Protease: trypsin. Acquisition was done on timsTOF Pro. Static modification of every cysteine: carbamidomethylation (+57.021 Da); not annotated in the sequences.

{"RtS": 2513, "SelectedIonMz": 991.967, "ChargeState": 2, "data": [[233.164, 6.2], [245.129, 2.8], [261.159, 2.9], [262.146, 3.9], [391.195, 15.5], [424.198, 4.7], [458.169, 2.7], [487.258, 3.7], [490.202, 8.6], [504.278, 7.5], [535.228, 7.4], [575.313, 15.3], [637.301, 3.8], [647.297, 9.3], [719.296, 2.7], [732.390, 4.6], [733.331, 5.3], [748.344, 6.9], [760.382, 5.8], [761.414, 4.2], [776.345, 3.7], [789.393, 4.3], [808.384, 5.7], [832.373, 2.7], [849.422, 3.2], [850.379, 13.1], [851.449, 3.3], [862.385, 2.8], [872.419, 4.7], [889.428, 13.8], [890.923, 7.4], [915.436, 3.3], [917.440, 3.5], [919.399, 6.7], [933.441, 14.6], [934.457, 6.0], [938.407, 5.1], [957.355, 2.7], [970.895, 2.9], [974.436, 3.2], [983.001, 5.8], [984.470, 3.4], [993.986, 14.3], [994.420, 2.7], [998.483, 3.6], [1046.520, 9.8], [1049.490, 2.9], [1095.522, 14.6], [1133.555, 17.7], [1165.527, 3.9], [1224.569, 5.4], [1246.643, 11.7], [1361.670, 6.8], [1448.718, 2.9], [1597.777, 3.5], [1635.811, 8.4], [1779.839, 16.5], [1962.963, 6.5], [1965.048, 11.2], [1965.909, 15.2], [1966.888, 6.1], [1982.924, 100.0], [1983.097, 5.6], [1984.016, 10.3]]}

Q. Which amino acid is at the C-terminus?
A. Residue: arginine (R).

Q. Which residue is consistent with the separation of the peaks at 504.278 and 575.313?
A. Spacing 71.035 -> alanine (A), residue mass 71.037.

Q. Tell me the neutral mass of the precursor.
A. Multiplying (m/z − 1.00728) by 2 gives a neutral mass of 1981.919 Da.

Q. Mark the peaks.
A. y2+ at 262.15, y3+ at 391.20, y4+ at 504.28, y5+ at 575.31, y8+ at 933.44, y9+ at 1046.52, y10+ at 1133.56, y11+ at 1246.64, y12+ at 1361.67, y13+ at 1448.72, y16++ at 890.92, b5+ at 535.23, b8+ at 850.38, b11+ at 1165.53, y2-NH3+ at 245.13, y4-NH3+ at 487.26, y8-H2O+ at 915.44, y15-H2O++ at 808.38, y17-H2O++ at 917.44, b7-H2O+ at 719.30, b8-H2O+ at 832.37, b9-H2O+ at 919.40, p+ at 1982.92

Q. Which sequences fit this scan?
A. MAFGQSDLSIN[+0.9840]GWAIESR
ID confidence: 95%

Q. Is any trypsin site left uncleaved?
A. No missed sites.

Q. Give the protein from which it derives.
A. propionyl-CoA carboxylase (CCNA_02261, A0A0H3CA85), residues 321 to 338.

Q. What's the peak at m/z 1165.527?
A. The m/z 1165.527 peak is b11+, meaning the first 11 residues (MAFGQSDLSIN), charge 1+.

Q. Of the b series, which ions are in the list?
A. b5, b8 and b11.